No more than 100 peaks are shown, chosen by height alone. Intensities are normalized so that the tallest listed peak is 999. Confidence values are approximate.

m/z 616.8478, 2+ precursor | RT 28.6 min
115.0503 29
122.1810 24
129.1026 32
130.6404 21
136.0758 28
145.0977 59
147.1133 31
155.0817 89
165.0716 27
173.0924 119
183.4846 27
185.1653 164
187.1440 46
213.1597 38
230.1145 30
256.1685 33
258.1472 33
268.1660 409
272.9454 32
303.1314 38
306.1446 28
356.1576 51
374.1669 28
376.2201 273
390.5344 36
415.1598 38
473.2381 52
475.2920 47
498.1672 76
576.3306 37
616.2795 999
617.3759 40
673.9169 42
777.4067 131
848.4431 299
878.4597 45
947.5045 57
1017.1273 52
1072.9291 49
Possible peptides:
#1 ATLVASNTVTQK, 99%
Elemental formula: C52H93N15O19 | Calculated monoisotopic mass: 1231.6772 Da | Precursor error: +3.1 ppm | Matched intensity: 52% | Order taken from the database: A1-T2, S6-N7, T10-Q11
Marked peaks: b3-H2O = 268.1660 | y8 = 848.4431 | y3 = 376.2201 | LV-CO internal = 185.1653 | y7 = 777.4067 | b2 = 173.0924 | b2-H2O = 155.0817 | a2 = 145.0977 | y9 = 947.5045 | y4 = 475.2920 | SNT internal = 303.1314 | LV internal = 213.1597 | y5 = 576.3306 | y2-NH3 = 258.1472 | y1-H2O = 129.1026 | y1 = 147.1133 | TQ internal = 230.1145 | ASNT internal = 374.1669

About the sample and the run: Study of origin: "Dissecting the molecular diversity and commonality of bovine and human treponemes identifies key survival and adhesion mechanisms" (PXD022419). Sample conditions: material: cell pellet. Protease for the digest: trypsin. Acquisition instrument: Q Exactive.